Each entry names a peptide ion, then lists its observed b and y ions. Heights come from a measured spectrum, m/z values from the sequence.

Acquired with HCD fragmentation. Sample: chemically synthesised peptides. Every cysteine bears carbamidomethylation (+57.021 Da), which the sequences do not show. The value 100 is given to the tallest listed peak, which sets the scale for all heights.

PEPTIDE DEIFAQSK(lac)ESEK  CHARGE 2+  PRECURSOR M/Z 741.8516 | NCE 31
  147.113;11.72 <y1>
  245.077;100.00 <b2>
  276.155;2.05 <y2>
  358.161;35.42 <b3>
  363.187;8.67 <y3>
  390.193;0.43 <y6++>
  454.222;1.56 <y7++>
  489.741;0.74 <y8++>
  492.230;12.23 <y4>
  505.229;6.96 <b4>
  563.275;2.80 <y9++>
  576.266;2.95 <b5>
  692.346;7.49 <y5>
  704.325;1.95 <b6>
  779.378;29.20 <y6>
  791.357;0.26 <b7>
  907.437;15.73 <y7>
  978.474;41.46 <y8>
  1125.542;38.72 <y9>
  1238.626;5.71 <y10>

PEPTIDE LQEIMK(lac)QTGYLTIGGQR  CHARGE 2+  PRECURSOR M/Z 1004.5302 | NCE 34
  175.119;35.77 <y1>
  242.150;16.98 <b2>
  371.193;20.00 <b3>
  417.220;9.70 <y4>
  631.352;6.32 <y6>
  964.521;100.00 <y9>
  1065.569;17.46 <y10>
  1193.627;12.90 <y11>
  1393.743;9.96 <y12>
  1524.784;11.74 <y13>
  1637.868;6.72 <y14>

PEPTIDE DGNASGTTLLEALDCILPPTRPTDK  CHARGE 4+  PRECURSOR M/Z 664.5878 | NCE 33
  147.113;4.61 <y1>
  173.056;3.96 <b2>
  262.140;1.18 <y2>
  287.099;9.58 <b3>
  342.198;1.14 <y9+++>
  358.136;5.83 <b4>
  407.725;3.29 <y7++>
  433.236;0.80 <y11+++>
  445.168;1.86 <b5>
  456.251;31.69 <y8++>
  460.240;3.60 <y4>
  512.793;5.15 <y9++>
  569.335;1.20 <y10++>
  603.237;0.90 <b7>
  616.341;1.38 <y5>
  649.350;4.47 <y11++>
  704.285;2.29 <b8>
  706.864;7.42 <y12++>
  717.389;1.23 <y6>
  763.406;5.12 <y13++>
  798.924;6.29 <y14++>
  814.442;13.29 <y7>
  817.369;3.80 <b9>
  863.446;9.47 <y15++>
  911.495;100.00 <y8>
  919.988;5.83 <y16++>
  930.453;2.15 <b10>
  976.530;1.13 <y17++>
  1024.579;19.01 <y9>
  1059.495;1.77 <b11>
  1130.532;2.27 <b12>
  1137.663;3.46 <y10>
  1297.693;2.59 <y11>
  1412.720;2.56 <y12>

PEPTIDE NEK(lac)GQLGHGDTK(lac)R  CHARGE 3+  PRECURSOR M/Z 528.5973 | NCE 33
  175.119;19.78 <y1>
  244.093;10.77 <b2>
  375.235;3.86 <y2>
  393.199;27.15 <y6++>
  421.709;22.41 <y7++>
  444.209;11.57 <b3>
  476.283;20.73 <y3>
  478.251;22.25 <y8++>
  497.241;5.40 <b9++>
  542.281;3.74 <y9++>
  570.791;100.00 <y10++>
  591.310;7.01 <y4>
  648.331;53.91 <y5>
  670.849;48.85 <y11++>
  735.371;3.13 <y12++>
  785.390;20.51 <y6>
  842.411;48.22 <y7>
  955.496;23.14 <y8>
  1083.554;3.08 <y9>
  1140.576;6.43 <y10>